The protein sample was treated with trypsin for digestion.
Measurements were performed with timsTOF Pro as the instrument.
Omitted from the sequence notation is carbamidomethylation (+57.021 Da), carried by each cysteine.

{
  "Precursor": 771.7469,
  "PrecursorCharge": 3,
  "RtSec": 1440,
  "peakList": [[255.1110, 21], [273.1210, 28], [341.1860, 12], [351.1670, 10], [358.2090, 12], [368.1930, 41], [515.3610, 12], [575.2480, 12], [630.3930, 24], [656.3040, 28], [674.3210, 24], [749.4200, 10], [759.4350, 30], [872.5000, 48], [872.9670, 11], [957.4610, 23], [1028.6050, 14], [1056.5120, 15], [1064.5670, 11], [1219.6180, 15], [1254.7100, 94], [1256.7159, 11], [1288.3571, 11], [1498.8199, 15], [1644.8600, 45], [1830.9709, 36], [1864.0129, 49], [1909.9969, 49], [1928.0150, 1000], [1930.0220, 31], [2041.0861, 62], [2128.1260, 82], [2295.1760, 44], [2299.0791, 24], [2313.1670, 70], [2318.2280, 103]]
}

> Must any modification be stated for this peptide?
Yes, the peptide bears oxidation on M8.

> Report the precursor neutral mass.
2312.219 Da, the result of (m/z minus 1.00728) times 3.

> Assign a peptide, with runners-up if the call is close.
GQSLPSVM[Oxidation]GSVPEGVLEDIKVR
Match confidence: confident

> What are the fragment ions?
1928.02 (y18) | 1254.71 (y11) | 2128.13 (y20) | 2041.09 (y19) | 1864.01 (y18-CH4SO) | 1910.00 (y18-H2O) | 1644.86 (y15) | 368.19 (b4-H2O) | 1830.97 (y17) | 759.44 (y6) | 273.12 (b3) | 630.39 (y5) | 255.11 (b3-H2O) | 1028.61 (y9) | 575.25 (int PSVM[Oxidation]GS) | 515.36 (y4) | 1064.57 (y20^2) | 749.42 (y14^2)

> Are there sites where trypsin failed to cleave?
Yes, 1: after K20.

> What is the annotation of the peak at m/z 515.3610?
The ion y4 gives the peak at m/z 515.3610; it corresponds to the last 4 residues (IKVR), charge 1+.

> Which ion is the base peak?
That's y18 at m/z 1928.0150, in other words the last 18 residues (PSVMGSVPEGVLEDIKVR), charge 1+.